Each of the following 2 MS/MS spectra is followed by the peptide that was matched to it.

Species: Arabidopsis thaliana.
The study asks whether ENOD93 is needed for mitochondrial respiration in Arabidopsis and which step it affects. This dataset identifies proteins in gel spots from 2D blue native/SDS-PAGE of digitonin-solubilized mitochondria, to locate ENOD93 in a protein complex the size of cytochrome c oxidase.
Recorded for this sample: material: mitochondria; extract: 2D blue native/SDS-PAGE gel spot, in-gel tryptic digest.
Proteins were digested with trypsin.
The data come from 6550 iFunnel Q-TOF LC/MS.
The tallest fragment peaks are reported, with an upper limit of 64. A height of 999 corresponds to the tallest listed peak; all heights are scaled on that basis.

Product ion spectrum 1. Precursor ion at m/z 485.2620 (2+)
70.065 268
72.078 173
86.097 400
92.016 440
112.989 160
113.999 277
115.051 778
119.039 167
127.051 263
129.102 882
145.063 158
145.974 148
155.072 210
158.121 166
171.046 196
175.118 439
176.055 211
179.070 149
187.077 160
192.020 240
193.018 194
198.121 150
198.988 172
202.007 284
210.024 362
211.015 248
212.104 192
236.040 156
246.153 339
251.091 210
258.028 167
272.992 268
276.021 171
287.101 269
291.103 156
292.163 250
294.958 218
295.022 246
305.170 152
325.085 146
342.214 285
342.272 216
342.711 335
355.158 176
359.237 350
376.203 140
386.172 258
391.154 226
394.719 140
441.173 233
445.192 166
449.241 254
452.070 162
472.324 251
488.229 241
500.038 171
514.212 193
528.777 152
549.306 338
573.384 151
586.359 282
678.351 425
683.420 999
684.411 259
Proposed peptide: GGGDPNILAR
Match confidence: 0.99
Other contenders: -
Molecular formula: C40H68N14O14
What each peak is: 175.118 = y1, 246.153 = y2, 359.237 = y3, 472.324 = y4, 586.359 = y5, 683.420 = y6, 342.214 = y6(2+), 115.051 = b2, 287.101 = b4, 70.065 = Imm-P, 86.097 = Imm-L/I

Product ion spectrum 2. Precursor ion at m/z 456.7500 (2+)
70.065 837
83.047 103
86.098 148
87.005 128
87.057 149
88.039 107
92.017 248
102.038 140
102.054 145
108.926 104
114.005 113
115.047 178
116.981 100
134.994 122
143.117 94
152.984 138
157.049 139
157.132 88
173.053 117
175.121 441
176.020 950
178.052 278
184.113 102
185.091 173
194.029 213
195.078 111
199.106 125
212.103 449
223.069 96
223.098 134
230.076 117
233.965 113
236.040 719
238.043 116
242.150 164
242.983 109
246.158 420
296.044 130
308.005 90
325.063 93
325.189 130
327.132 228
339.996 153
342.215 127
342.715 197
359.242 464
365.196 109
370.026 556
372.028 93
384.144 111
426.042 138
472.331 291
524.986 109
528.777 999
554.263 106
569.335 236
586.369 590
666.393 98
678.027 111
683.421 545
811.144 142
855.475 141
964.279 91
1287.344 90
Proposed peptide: GGDPNILAR
Match confidence: 0.99
Other contenders: -
Molecular formula: C38H65N13O13
What each peak is: 175.121 = y1, 246.158 = y2, 359.242 = y3, 472.331 = y4, 586.369 = y5, 683.421 = y6, 342.215 = y6(2+), 855.475 = y8, 230.076 = b3, 327.132 = b4, 554.263 = b6, 569.335 = y5-17, 666.393 = y6-17, 87.057 = a2, 325.189 = int(PNI), 70.065 = Imm-P, 86.098 = Imm-L/I, 88.039 = Imm-D